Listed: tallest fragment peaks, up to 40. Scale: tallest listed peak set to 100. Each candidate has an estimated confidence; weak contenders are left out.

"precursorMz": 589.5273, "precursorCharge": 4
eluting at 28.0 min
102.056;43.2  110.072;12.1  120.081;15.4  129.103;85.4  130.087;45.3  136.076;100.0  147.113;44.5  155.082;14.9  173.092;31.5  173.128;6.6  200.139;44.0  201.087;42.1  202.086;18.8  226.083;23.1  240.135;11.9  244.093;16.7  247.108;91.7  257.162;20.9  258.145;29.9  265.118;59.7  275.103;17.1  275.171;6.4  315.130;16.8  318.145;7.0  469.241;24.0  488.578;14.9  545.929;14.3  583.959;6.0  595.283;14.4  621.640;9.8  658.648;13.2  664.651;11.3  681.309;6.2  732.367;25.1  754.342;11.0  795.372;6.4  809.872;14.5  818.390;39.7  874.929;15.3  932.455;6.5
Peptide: EYAENIGDGRSPEFRETEQK, probability 90%
Monoisotopic mass: 2354.0775 Da
Bond coverage: 8 of 19
Taxon: Mus musculus
Neutral mass: 2354.080 Da
Order taken from the database: E1-A3, G7-D8, G9-E13, F14-E18
Fragment annotation:
ion	m/z
a1	102.056
immonium F	120.081
y1-H2O	129.103
y1-NH3	130.087
immonium Y	136.076
y1	147.113
internal AE-CO	173.092
internal AE	201.087
internal EN-H2O	226.083
internal EN	244.093
y2-H2O	257.162
y2-NH3	258.145
a2	265.118
b2-H2O	275.103
y2	275.171
internal AEN	315.130
y7++	469.241
y12+++	488.578
y14+++	545.929
y16+++	621.640
y17+++	664.651
y12++	732.367
y14-NH3++	809.872
y14++	818.390
y15++	874.929

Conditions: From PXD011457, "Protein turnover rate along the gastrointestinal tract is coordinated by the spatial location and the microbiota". Sample: Mus musculus. Conditions of this sample: fraction: SAX fraction pH 3. Digestion protease: trypsin. MS2 fragmentation method: HCD.